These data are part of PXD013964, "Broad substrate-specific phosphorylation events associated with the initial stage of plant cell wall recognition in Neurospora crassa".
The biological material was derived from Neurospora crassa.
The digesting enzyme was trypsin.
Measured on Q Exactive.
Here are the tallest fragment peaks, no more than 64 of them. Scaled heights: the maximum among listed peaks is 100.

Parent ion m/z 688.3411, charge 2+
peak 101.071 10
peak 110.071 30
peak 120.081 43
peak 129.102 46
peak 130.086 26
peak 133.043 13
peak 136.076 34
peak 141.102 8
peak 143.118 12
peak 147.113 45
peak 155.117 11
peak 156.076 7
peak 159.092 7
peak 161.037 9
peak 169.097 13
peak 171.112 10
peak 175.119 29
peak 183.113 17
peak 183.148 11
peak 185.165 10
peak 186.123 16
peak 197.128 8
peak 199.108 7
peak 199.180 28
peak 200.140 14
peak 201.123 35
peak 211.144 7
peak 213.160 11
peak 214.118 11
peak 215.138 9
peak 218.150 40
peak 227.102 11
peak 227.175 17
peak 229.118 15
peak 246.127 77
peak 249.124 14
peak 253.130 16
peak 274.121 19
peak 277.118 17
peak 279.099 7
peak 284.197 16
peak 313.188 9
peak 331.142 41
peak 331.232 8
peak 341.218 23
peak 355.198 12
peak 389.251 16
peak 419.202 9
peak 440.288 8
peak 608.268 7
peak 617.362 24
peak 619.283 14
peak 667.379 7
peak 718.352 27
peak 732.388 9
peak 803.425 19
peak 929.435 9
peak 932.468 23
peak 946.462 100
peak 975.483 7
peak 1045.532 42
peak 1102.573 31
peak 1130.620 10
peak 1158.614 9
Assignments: 175.119 is y1 +R, 389.251 is y3 +TL, 617.362 is y5 +ID, 732.388 is y6 +D, 803.425 is y7 +A, 932.468 is y8 +E, 1102.573 is y10 +GL, 274.121 is b2 +C(cam)L, 331.142 is b3 +G, 133.043 is a1, 246.127 is a2, 284.197 is int. LGL
Interpretation: C(cam)LGLEADIDTLR
How sure: probable
Runners-up: nothing close
Formula: C57H98N16O21S; Monoisotopic mass: 1374.6813 Da; Precursor error: -9.9 ppm; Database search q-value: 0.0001; From protein: Transcription factor (NCU10258, V5IPR6); Location: 352-363; Neutral mass: 1374.668 Da; Residues the ladder does not order: C1-L2, I8-D9, T10-L11